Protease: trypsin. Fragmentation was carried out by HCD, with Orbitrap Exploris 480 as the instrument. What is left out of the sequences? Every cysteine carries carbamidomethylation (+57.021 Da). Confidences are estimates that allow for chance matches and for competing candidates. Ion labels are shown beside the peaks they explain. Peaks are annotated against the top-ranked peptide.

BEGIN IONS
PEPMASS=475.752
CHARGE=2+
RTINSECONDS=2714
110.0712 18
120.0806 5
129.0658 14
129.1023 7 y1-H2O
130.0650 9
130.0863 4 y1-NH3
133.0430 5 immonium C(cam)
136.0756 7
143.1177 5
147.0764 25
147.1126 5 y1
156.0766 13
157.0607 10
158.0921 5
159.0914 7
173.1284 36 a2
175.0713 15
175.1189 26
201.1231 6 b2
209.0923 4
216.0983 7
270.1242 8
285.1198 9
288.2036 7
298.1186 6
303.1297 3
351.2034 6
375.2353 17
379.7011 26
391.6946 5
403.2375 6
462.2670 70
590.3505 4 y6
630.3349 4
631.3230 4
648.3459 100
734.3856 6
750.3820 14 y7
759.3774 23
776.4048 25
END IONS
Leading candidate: SICGSSLVK
Reliability: 90%
Mods: only the fixed ones
Chemical formula: C39H71N11O14S
Calculated monoisotopic mass: 949.4903 Da
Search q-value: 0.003
Measured neutral mass: 949.489 Da
Stretches of unproven order: S1-I2, G4-V8